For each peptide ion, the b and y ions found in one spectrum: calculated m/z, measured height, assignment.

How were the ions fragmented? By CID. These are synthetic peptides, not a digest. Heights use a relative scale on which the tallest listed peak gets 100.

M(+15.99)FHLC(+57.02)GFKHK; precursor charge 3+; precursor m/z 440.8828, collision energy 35
147.113  16 y1, 216.589  15 b3++, 273.131  17 b4++, 280.171  2 y4++, 284.172  9 y2, 295.111  22 b2, 353.146  8 b5++, 381.657  4 b6++, 388.697  6 y6++, 412.267  49 y3,
432.170  100 b3, 445.239  5 y7++, 513.769  70 y8++, 519.238  9 b8++, 545.254  20 b4, 559.335  12 y4, 587.303  78 y9++, 587.768  78 b9++, 616.357  11 y5, 705.285  5 b5,
762.306  2 b6, 776.387  1 y6, 889.471  8 y7, 909.375  4 b7, 1026.530  1 y8, 1037.470  6 b8

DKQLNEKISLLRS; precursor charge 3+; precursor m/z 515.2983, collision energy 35
188.121  1 y3++, 243.140  1 b4++, 244.129  10 b2, 262.151  2 y2, 288.179  1 y5++, 300.161  1 b5++, 344.721  7 y6++, 364.682  1 b6++, 372.188  11 b3, 375.235  12 y3,
408.769  11 y7++, 428.730  6 b7++, 473.290  4 y8++, 485.272  37 b4, 488.319  22 y4, 528.788  3 b9++, 530.311  12 y9++, 575.351  100 y5, 585.330  3 b10++, 586.854  47 y10++,
599.315  4 b5, 641.872  56 b11++, 650.883  83 y11++, 688.435  45 y6, 714.930  2 y12++, 719.922  4 b12++, 728.357  8 b6, 816.530  3 y7, 856.452  13 b7, 945.573  1 y8,
969.536  1 b8, 1056.568  1 b9, 1059.616  1 y9, 1172.700  1 y10, 1282.737  1 b11

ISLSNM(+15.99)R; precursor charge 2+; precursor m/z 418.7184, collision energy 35
175.119  7 y1, 201.123  41 b2, 262.118  2 y4++, 314.207  5 b3, 318.660  90 y5++, 322.154  6 y2, 362.176  18 y6++, 401.239  30 b4, 436.197  25 y3, 515.282  1 b5,
523.229  65 y4, 636.313  100 y5, 662.318  2 b6, 723.345  64 y6

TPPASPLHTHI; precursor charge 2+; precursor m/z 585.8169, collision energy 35
199.108  10 b2, 269.161  4 y2, 296.160  2 b3, 359.206  1 y6++, 367.198  5 b4, 370.208  4 y3, 401.216  1 b8++, 402.722  2 y7++, 438.240  1 y8++, 454.230  7 b5,
486.767  70 y9++, 507.267  5 y4, 520.270  24 b10++, 535.293  58 y10++, 551.282  1 b6, 620.352  1 y5, 664.366  2 b7, 717.404  25 y6, 801.425  5 b8, 804.436  16 y7,
875.473  10 y8, 902.473  4 b9, 972.526  100 y9, 1039.532  1 b10, 1069.579  1 y10